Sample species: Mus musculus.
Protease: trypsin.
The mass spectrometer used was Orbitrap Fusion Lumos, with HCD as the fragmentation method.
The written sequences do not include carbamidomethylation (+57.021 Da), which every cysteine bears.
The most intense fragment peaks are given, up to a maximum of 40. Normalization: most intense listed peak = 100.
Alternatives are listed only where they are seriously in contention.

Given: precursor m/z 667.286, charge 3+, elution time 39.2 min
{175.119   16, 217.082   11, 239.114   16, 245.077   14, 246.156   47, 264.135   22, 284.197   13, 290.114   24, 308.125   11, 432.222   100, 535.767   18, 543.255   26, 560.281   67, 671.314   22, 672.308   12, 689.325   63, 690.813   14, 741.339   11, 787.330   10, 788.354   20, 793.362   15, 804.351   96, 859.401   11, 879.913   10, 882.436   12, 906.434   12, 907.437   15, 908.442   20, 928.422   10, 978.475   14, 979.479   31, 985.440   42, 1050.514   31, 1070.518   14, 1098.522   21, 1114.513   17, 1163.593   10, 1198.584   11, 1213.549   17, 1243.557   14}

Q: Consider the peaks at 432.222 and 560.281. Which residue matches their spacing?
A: Measured gap 128.059 versus residue mass 128.059: a match to glutamine (Q).

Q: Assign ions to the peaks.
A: {"175.12": "y1", "246.16": "y2", "432.22": "y4", "560.28": "y5", "689.33": "y6", "804.35": "y7", "308.13": "b3", "788.35": "b7", "859.40": "b8", "543.26": "y5-NH3", "671.31": "y6-H2O", "787.33": "y7-NH3", "1114.51": "y11-H3PO4", "1243.56": "y12-H3PO4", "690.81": "y13-H3PO4^2", "741.34": "y14-H3PO4^2", "290.11": "b3-H2O", "928.42": "b9-H3PO4", "985.44": "b10-H3PO4", "1098.52": "b11-H3PO4", "1213.55": "b12-H3PO4", "217.08": "int(DE-CO)", "239.11": "int(TH)", "245.08": "int(DE)"}

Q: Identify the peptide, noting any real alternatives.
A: GSYLTHEAS(+79.97)GLDEQGEAR
Match confidence: very strong, 99%
Competing matches: none

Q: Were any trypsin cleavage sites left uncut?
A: Missed cleavages: none.